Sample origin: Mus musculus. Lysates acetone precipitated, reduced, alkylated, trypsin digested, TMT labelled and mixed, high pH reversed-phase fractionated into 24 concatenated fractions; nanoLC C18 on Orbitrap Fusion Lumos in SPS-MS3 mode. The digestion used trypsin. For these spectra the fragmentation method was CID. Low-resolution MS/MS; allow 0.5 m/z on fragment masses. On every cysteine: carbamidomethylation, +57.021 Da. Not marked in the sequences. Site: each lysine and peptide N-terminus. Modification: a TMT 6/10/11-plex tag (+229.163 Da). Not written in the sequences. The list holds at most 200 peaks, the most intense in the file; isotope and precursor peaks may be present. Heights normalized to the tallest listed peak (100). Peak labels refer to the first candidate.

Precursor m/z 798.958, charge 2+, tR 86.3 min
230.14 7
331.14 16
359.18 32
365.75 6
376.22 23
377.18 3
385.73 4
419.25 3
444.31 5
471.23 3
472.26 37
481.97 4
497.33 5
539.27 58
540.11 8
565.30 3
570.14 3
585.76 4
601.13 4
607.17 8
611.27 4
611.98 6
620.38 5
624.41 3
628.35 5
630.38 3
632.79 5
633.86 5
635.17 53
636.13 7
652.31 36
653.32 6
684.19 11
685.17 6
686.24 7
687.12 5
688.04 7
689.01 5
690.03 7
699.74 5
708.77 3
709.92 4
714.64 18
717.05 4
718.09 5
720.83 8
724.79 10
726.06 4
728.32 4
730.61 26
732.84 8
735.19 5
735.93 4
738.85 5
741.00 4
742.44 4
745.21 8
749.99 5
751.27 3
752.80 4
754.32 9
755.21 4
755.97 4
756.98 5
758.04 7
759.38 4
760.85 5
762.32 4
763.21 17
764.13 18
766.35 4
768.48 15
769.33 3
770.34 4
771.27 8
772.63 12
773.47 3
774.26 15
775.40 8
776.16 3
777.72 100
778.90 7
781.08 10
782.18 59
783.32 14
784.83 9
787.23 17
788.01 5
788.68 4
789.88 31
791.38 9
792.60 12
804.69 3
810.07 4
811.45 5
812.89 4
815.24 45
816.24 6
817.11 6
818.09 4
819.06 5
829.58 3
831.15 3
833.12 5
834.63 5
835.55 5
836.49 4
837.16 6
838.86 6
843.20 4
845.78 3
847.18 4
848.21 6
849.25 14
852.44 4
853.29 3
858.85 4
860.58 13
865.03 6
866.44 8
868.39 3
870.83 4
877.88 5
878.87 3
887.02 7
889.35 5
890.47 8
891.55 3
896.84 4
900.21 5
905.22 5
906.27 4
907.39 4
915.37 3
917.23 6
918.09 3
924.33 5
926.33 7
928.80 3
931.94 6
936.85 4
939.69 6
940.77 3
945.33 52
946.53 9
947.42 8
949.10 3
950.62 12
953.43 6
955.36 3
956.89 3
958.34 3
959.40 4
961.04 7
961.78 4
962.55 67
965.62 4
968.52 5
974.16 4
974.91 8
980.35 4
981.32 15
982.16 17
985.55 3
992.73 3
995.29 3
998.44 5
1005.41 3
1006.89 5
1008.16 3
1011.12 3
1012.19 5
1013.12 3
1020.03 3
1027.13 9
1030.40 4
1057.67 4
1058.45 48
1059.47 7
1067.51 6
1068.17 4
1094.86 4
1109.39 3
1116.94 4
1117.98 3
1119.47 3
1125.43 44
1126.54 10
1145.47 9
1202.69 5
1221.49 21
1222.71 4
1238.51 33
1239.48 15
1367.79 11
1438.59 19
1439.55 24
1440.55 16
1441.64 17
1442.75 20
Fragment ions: y1 +K at 376.22; y2 +Y at 539.27; y3 +I at 652.31; y4 +Y at 815.24; y5 +F at 962.55; y6 +Y at 1125.43; y7 +L at 1238.51; b1 +E at 359.18; b2 +L at 472.26; b3 +Y at 635.17; b4 +F at 782.18; b5 +Y at 945.33; b6 +I at 1058.45; b7 +Y at 1221.49; a1 at 331.14; a4 at 754.32; precursor-H2O^2 at 789.88; y1 iso1 at 377.18; y2 iso1 at 540.11; b3 iso1 at 636.13; y3 iso1 at 653.32; b4 iso1 at 783.32; y4 iso1 at 816.24; b5 iso1 at 946.53; b6 iso1 at 1059.47; y6 iso1 at 1126.54; y7 iso1 at 1239.48
Best hit: ELYFYIYK
How sure: firm, 99%
Modifications: only the fixed ones
Calculated monoisotopic mass: 1595.9005 Da
Matched intensity: 39%
Bond coverage: 7 of 7
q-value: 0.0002
Source protein: WD repeat-containing protein 20 (Wdr20, Q3UWE6)
Position in protein: 72-79
Protein's organism: Mus musculus
Residues the ladder does not order: none